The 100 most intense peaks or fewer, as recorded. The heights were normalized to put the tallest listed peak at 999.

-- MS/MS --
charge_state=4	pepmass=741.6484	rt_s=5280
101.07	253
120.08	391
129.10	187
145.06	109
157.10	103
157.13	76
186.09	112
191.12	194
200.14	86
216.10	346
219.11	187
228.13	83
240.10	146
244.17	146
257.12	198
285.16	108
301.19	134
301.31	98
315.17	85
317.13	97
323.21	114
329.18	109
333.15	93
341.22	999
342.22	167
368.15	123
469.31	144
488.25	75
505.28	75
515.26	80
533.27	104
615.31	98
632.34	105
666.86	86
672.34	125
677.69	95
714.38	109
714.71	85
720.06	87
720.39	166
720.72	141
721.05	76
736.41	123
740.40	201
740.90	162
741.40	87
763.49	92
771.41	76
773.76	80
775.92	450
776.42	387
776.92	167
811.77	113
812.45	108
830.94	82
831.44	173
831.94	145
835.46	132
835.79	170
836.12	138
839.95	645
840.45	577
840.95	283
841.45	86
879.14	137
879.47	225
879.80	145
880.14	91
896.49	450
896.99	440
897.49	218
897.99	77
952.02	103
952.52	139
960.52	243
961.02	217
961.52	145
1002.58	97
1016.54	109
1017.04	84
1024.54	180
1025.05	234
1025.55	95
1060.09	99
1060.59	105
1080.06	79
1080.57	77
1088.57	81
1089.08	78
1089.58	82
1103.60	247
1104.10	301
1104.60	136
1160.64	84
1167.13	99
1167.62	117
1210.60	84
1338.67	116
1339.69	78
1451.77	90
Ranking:
- FANSLVGVQQQLQAFNTYRTVEKPPK (near certain)
Modifications: none
Formula: C134H211N37O39
Calculated mass: 2962.5665 Da
Cleavages seen: 13 of 25
Protein's organism: Mus musculus
Precursor neutral mass: 2962.564 Da
Peak identities: 341.22: y3, 839.95: y14 2+, 840.45: y14 2+ M+1, 775.92: y13 2+, 896.49: y15 2+, 896.99: y15 2+ M+1, 120.08: F immonium, 776.42: y13 2+ M+1, 216.10: internal NT, 840.95: y14 2+ M+2, 101.07: Q immonium, 960.52: y16 2+, 1025.05: y17 2+ M+1, 897.49: y15 2+ M+2, 961.02: y16 2+ M+1, 257.12: internal QQ, 191.12: a2, 129.10: y1-H2O, 219.11: b2, 1024.54: y17 2+, 831.44: y14-NH3 2+, 776.92: y13 2+ M+2, 342.22: y3 M+1, 244.17: y2, 831.94: y14-NH3 2+ M+1, 961.52: y16 2+ M+2, 469.31: y4, 672.34: b7-NH3, 323.21: y3-H2O, 186.09: internal AN, 285.16: internal GVQ, 632.34: b6, 533.27: b5, 157.10: internal VG, 615.31: b6-NH3, 1025.55: y17 2+ M+2, 333.15: b3, 200.14: internal VQ-CO, 841.45: y14 2+ M+3, 315.17: internal NSL, 228.13: internal VQ, 1089.58: y18 2+ M+2, 830.94: y14-H2O 2+, 1088.57: y18 2+, 515.26: b5-H2O, 1080.06: y18-NH3 2+, 1089.08: y18 2+ M+1, 897.99: y15 2+ M+3, 771.41: b8-NH3, 505.28: a5

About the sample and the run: The sample was obtained from Mus musculus. Digestion of the proteins employed trypsin. Acquisition details: instrument Q Exactive HF, fragmentation HCD.